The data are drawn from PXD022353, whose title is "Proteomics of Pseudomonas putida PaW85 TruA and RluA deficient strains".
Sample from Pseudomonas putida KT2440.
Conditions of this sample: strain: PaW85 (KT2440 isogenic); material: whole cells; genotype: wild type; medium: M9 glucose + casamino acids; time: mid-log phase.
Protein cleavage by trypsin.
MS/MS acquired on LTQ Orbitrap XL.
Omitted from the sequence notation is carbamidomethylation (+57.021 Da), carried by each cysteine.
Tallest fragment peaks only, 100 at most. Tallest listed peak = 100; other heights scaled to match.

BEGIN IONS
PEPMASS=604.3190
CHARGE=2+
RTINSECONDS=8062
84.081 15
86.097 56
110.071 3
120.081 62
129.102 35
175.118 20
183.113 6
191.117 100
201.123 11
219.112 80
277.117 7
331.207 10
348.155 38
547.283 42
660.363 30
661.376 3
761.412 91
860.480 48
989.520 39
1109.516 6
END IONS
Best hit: AFEVTLSEGVR
Assignment confidence: high
Next best: nothing close
PTMs: none | Formula: C53H86N14O18 | Calculated mass: 1206.6245 Da | Share of listed intensity explained: 91% | Backbone bonds with an ion: 7 of 10 | Species: Pseudomonas putida | Neutral mass: 1206.623 Da | Residues the ladder does not order: A1-F2, S7-E8, G9-V10
Assigned peaks: imm(L/I) = 86.097 | imm(F) = 120.081 | y1 = 175.118 | internal VT-18 = 183.113 | a2 = 191.117 | internal VT = 201.123 | b2 = 219.112 | internal FE = 277.117 | y3 = 331.207 | b3 = 348.155 | y5 = 547.283 | y6 = 660.363 | y7 = 761.412 | y8 = 860.480 | y9 = 989.520